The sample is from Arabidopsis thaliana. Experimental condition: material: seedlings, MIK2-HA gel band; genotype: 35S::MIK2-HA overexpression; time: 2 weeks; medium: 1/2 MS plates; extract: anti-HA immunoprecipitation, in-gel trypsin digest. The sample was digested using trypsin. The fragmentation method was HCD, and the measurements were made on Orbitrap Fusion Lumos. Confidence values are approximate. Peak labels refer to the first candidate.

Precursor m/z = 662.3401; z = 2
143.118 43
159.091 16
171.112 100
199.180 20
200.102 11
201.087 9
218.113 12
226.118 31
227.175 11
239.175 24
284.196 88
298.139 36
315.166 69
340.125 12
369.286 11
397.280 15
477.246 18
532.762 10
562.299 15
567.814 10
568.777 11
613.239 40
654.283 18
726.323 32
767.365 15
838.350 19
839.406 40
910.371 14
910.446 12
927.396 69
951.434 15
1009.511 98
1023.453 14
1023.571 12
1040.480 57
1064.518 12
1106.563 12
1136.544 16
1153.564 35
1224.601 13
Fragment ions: b2 = 171.11 | b9 = 1009.51 | b3 = 284.20 | y8 = 927.40 | y3 = 315.17 | y9 = 1040.48 | a2 = 143.12 | y3-17 = 298.14 | y10 = 1153.56 | PQ internal = 226.12 | LL-28 internal = 199.18 | y6 = 654.28 | y10-17 = 1136.54 | b4 = 397.28 | y7 = 767.37 | y9-17 = 1023.45 | y8-17 = 910.37 | y11 = 1224.60 | y2 = 218.11 | b10 = 1106.56 | HSD internal = 340.13 | a4 = 369.29 | LL internal = 227.18 | y2-18 = 200.10 | y10-17^2 = 568.78 | y2-17 = 201.09
Proposed peptide: VALLC[+57.0215]LHSDPQA
Conf.: 0.99
Lower-ranked matches: none
Modified residues: carbamidomethylation on C5
Explained intensity: 75%
Backbone bonds with an ion: 8 of 11
Measured neutral mass: 1322.666 Da